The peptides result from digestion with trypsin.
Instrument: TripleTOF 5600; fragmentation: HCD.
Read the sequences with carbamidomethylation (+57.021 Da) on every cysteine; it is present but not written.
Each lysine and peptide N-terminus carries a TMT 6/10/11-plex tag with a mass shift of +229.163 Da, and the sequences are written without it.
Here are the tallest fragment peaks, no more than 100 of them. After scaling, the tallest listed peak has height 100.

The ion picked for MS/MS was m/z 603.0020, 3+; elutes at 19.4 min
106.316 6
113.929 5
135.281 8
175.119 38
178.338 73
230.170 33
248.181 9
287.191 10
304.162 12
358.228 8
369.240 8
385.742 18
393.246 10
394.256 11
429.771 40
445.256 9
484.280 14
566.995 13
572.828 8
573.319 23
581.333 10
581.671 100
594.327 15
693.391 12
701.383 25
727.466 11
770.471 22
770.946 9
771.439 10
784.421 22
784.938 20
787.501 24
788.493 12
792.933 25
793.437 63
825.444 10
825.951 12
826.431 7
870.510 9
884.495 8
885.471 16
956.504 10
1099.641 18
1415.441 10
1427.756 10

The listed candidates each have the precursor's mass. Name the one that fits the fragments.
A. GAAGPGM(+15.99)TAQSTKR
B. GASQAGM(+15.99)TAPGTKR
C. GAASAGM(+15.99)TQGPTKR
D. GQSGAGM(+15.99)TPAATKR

Chosen: B (GASQAGM(+15.99)TAPGTKR). Matching the b and y ions to the spectrum gives 3 for A, 9 for B, 5 for C and 2 for D.

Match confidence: confident
Annotation:
175.119  y1
787.501  y5
394.256  y5++
429.771  y6++
287.191  b1
358.228  b2
445.256  b3
573.319  b4
701.383  b6
770.471  y5-NH3
385.742  y5-NH3++
1099.641  y9-CH4SO
956.504  b9-CH4SO
581.671  prec-CH4SO+++
230.170  intact tag